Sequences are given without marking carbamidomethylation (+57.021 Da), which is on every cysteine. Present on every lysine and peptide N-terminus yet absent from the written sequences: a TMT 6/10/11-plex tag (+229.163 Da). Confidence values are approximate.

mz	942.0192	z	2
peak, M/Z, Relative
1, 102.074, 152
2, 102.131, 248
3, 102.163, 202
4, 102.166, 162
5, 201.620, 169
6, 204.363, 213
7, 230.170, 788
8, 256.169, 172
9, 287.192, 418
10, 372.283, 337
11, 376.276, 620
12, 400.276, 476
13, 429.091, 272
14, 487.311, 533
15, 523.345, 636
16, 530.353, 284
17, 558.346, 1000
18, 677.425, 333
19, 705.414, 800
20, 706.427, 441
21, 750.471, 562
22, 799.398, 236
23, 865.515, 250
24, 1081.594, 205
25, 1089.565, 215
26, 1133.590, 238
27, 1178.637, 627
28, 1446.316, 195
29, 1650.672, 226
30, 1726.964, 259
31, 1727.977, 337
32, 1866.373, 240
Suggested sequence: GISAFPESDNLFK (confident)
Molecular formula: C81[13C]8H137N17[15N]2O25
Explained intensity: 63%
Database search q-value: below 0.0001
From protein: Ubiquitin-conjugating enzyme E2 C (Ube2c, D3ZUW6)
Location: 49-61
Observed mass: 1882.024 Da
Order not shown by the fragments: P6-D9, N10-L11
What each peak is: 230.170 -> intact tag, 287.192 -> b1, 372.283 -> a2, 376.276 -> y1, 400.276 -> b2, 487.311 -> b3, 523.345 -> y2, 530.353 -> a4, 558.346 -> b4, 677.425 -> a5, 705.414 -> b5, 750.471 -> y4, 1178.637 -> y8

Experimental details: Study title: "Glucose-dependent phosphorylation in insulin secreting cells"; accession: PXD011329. The origin of the sample is Rattus norvegicus. Protein digestion was performed with trypsin. Instrument | LTQ Orbitrap Elite.